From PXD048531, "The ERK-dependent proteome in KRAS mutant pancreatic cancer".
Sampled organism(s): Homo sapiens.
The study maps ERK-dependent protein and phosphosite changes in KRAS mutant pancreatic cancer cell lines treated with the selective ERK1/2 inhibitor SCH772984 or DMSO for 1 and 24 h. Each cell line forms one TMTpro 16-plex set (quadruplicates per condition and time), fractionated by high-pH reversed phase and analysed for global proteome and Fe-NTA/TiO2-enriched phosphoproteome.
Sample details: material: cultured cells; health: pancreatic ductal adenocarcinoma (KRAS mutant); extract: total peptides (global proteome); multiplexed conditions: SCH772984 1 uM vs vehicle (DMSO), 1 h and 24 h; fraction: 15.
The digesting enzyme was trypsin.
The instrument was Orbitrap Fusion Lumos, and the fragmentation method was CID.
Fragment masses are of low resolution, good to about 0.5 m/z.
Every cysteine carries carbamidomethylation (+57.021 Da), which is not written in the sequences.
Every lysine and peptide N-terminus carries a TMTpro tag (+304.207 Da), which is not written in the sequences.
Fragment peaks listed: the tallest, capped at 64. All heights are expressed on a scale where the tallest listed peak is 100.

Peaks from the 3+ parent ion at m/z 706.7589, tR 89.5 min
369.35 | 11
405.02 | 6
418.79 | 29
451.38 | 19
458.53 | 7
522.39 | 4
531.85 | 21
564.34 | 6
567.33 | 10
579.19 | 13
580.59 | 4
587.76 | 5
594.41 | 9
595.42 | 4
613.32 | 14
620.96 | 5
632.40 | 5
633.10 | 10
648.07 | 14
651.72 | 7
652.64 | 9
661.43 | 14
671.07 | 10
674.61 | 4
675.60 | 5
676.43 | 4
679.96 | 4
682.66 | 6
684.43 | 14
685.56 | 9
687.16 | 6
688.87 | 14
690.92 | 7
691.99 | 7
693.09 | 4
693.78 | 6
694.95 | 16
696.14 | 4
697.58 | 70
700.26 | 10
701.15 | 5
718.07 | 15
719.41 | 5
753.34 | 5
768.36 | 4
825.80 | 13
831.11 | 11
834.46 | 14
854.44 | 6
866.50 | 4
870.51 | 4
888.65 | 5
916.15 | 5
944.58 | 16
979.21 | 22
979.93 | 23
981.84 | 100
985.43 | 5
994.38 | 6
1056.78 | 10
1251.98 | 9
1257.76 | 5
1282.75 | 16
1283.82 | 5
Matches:
  KVPEAMGLPEAVLR (confident)
PTMs: only the fixed ones; Calculated mass: 2117.2528 Da; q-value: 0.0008; From protein: Inositol 1,4,5-trisphosphate receptor-interacting protein (ITPRIP, Q8IWB1); Measured neutral mass: 2117.255 Da; Residues whose order the peaks leave open: K1-V2, P3-E4, P9-E10, L13-R14
What each peak is:
369.35 | 11 = y3-18 or b1^2
405.02 | 6 = ?
418.79 | 29 = b2^2 or y8-18^2
451.38 | 19 = ?
458.53 | 7 = ?
522.39 | 4 = ?
531.85 | 21 = b4^2
564.34 | 6 = ?
567.33 | 10 = b5^2
579.19 | 13 = ?
580.59 | 4 = ?
587.76 | 5 = ?
594.41 | 9 = ?
595.42 | 4 = ?
613.32 | 14 = ?
620.96 | 5 = ?
632.40 | 5 = ?
633.10 | 10 = b6^2 or y12-18^2
648.07 | 14 = ?
651.72 | 7 = ?
652.64 | 9 = b7-18^2
661.43 | 14 = b7^2
671.07 | 10 = ?
674.61 | 4 = ?
675.60 | 5 = ?
676.43 | 4 = ?
679.96 | 4 = ?
682.66 | 6 = ?
684.43 | 14 = y6
685.56 | 9 = ?
687.16 | 6 = ?
688.87 | 14 = ?
690.92 | 7 = ?
691.99 | 7 = ?
693.09 | 4 = ?
693.78 | 6 = ?
694.95 | 16 = ?
696.14 | 4 = ?
697.58 | 70 = ?
700.26 | 10 = ?
701.15 | 5 = ?
718.07 | 15 = b8^2
719.41 | 5 = ?
753.34 | 5 = ?
768.36 | 4 = ?
825.80 | 13 = ?
831.11 | 11 = b10^2
834.46 | 14 = ?
854.44 | 6 = y8
866.50 | 4 = b11^2
870.51 | 4 = ?
888.65 | 5 = ?
916.15 | 5 = b12^2
944.58 | 16 = ?
979.21 | 22 = ?
979.93 | 23 = ?
981.84 | 100 = ?
985.43 | 5 = ?
994.38 | 6 = ?
1056.78 | 10 = y10
1251.98 | 9 = ?
1257.76 | 5 = ?
1282.75 | 16 = y12
1283.82 | 5 = y12 M+1